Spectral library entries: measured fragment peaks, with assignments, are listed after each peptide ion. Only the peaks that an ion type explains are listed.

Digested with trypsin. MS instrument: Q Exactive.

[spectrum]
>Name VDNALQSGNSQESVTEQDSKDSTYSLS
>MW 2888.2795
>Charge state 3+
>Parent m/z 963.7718
# Mass, I(rel), Annotation
400.184, 6, b4
414.201, 3, internal-DNAL
469.231, 7, y4
496.239, 4, b5-NH3
513.268, 13, b5
570.275, 3, y5
624.300, 6, b6-NH3
641.327, 20, b6
728.356, 6, b7
899.419, 7, b9
986.453, 5, b10
1102.495, 4, y10
1124.985, 8, y21++
1189.017, 3, y22++
1230.550, 5, y11
1312.570, 8, b13-H2O
1411.651, 8, b14-H2O
1429.653, 6, b14
1512.697, 3, b15-H2O
1530.708, 6, b15
1559.722, 3, y14
1641.729, 7, b16-H2O
1787.806, 3, b17
1903.860, 4, y17
1990.874, 4, y18
2230.968, 6, y21-H2O
2248.975, 10, y21
2302.000, 3, b22-H2O
2320.019, 12, b22
2377.032, 7, y22
2403.054, 30, b23-H2O
2421.065, 19, b23
2490.100, 4, y23
2566.122, 28, b24-H2O
2584.127, 20, b24
2653.157, 100, b25-H2O
2671.170, 39, b25
2766.238, 27, b26-H2O
2784.250, 4, b26
2889.286, 17, parent
Chance of being right: 99%